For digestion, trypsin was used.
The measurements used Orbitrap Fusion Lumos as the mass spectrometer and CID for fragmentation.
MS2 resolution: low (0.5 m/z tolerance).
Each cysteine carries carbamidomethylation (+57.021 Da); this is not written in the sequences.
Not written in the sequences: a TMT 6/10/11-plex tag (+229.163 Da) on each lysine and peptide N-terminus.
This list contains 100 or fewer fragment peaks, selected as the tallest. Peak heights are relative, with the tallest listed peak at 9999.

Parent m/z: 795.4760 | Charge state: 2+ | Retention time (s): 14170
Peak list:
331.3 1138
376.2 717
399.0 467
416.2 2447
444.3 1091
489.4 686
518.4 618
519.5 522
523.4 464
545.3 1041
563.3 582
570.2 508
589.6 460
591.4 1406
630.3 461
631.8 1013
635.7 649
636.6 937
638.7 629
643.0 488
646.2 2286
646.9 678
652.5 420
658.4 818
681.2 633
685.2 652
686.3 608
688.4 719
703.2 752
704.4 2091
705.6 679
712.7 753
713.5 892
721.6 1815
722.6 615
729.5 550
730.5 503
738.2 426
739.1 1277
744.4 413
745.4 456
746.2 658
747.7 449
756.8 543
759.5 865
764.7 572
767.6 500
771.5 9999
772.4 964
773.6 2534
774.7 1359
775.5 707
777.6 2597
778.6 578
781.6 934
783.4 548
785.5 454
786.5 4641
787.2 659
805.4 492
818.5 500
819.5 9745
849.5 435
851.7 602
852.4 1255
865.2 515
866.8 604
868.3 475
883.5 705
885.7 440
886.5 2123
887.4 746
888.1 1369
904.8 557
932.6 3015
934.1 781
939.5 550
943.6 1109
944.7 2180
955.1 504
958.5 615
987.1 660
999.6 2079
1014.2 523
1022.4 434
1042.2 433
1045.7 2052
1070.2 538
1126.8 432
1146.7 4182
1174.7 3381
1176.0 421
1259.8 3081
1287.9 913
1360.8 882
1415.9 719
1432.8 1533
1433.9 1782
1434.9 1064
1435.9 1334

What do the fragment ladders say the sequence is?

The neutral mass is 1588.937 Da for the 2+ precursor at m/z 795.4760.

The y series goes from the C-terminus, and its starting value is water plus a proton (19.018):
y? 416.2: +397.2 = a gap that this step does not resolve
y? 545.3: +129.1 = E
y? 658.4: +113.1 = L/I
y? 771.5: +113.1 = L/I
y? 886.5: +115.0 = D
y? 999.6: +113.1 = L/I
y? 1146.7: +147.1 = F
y? 1259.8: +113.1 = L/I
Last y ion to MH+: 330.1 = T with the terminal +229.16

Beginning at a proton (1.007), read the b ions from the N-terminus:
b1 331.3: +330.3 = T with the terminal +229.16
b2 444.3: +113.0 = L/I
b3 591.4: +147.1 = F
b4 704.4: +113.0 = L/I
b5 819.5: +115.1 = D
b6 932.6: +113.1 = L/I
b7 1045.7: +113.1 = L/I
b8 1174.7: +129.0 = E
b9 1287.9: +113.2 = L/I
b10 1415.9: +128.0 = Q
The last b ion falls 156.0 short of MH+ minus water, which corresponds to R

The match is the peptide TIFLDLIELQR. Its calculated mass is 1588.939 Da. The steps do not tell L from I, so the letters chosen there are not shown by the ladders.

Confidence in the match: near certain
Ion assignments:
331.3	b1
416.2	y3
444.3	b2
545.3	y4
591.4	b3
658.4	y5
704.4	b4
705.6	b4 13C
771.5	y6
772.4	y6 13C
786.5	parent-H2O^2+
819.5	b5
886.5	y7
887.4	y7 13C
932.6	b6
999.6	y8
1045.7	b7
1146.7	y9
1174.7	b8
1259.8	y10
1287.9	b9
1415.9	b10